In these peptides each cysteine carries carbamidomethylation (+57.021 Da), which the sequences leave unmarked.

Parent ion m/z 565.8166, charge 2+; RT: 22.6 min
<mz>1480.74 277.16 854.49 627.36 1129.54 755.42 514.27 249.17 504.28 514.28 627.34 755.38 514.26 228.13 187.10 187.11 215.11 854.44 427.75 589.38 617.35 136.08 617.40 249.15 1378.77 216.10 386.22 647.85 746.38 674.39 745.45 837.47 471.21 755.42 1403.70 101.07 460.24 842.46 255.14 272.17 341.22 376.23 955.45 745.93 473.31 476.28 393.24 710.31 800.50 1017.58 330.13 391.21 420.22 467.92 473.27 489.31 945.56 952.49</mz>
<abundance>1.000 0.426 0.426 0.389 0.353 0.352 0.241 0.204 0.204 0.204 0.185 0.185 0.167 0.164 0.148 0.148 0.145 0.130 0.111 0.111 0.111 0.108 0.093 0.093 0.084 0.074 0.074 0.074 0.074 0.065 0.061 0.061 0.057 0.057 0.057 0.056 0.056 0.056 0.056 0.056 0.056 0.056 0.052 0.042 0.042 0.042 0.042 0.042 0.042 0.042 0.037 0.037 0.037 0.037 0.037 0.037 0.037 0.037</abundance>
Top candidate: LYVQLGANPR
Match confidence: confident, 99%
Molecular formula: C51H83N15O14; Calculated mass: 1129.6244 Da; Explained intensity: 45%; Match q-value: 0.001; Measured neutral mass: 1129.619 Da; Order not fixed by the main ion series: P9-R10
Peak annotations:
Imm-Q	101.07
Imm-Y	136.08
internal VQ	228.13
a2	249.17
y2-NH3	255.14
y2	272.17
b2	277.16
internal VQL	341.22
b3	376.23
y3	386.22
y8++	427.75
a4	476.28
b4	504.28
y5	514.27
b5	617.35
y6	627.36
b6	674.39
y7	755.42
y8-NH3	837.47
b8-NH3	842.46
y8	854.49
y9	1017.58

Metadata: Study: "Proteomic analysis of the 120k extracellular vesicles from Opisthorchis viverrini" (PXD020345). The sample material stems from Opisthorchis viverrini. Conditions of this sample: material: 120k extracellular vesicles from adult worm excretory/secretory products; medium: RPMI 1640 with 1% glucose; extract: intravesicular cargo proteins (sonication release); fraction: gel slice 1. Proteins were digested with trypsin. Instrument = TripleTOF 6600.